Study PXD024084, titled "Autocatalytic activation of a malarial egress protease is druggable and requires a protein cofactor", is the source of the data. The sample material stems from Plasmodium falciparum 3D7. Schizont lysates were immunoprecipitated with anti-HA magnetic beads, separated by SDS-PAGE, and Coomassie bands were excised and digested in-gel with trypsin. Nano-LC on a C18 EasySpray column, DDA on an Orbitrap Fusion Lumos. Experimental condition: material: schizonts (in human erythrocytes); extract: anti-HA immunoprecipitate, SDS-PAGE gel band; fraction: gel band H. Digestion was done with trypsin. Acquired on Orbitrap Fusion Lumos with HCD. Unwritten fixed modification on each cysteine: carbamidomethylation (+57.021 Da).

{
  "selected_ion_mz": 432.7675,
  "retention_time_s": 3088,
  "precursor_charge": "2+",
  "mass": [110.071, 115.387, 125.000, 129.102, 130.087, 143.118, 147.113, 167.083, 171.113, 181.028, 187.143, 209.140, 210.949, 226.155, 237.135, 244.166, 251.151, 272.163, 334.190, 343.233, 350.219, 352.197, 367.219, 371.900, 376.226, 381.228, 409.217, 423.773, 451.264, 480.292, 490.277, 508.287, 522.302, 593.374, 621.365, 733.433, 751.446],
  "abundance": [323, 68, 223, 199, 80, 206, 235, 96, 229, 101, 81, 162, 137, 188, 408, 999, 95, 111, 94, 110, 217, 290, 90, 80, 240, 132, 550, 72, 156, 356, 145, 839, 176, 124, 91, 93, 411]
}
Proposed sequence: LGTIHVPK (99%)
PTMs: none
Elemental formula: C40H69N11O10
Calculated mass: 863.5229 Da
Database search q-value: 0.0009
Protein: Serine-repeat antigen protein 6 (SERA6, Q9TY96)
Location: 872-879
Specificity: one end was not made by the enzyme
Order taken from the database: none
Fragment annotation: {"110.071": "imm(H)", "129.102": "y1-H2O", "130.087": "y1-NH3", "143.118": "a2", "147.113": "y1", "171.113": "b2", "209.140": "HV-CO internal", "226.155": "y2-H2O", "237.135": "HV internal", "244.166": "y2", "251.151": "IH internal", "272.163": "b3", "343.233": "y3", "350.219": "IHV internal", "352.197": "TIH internal", "367.219": "y7-H2O^2+", "376.226": "y7^2+", "409.217": "GTIH internal", "451.264": "TIHV internal", "480.292": "y4", "522.302": "b5", "593.374": "y5", "621.365": "b6", "733.433": "y7-H2O", "751.446": "y7"}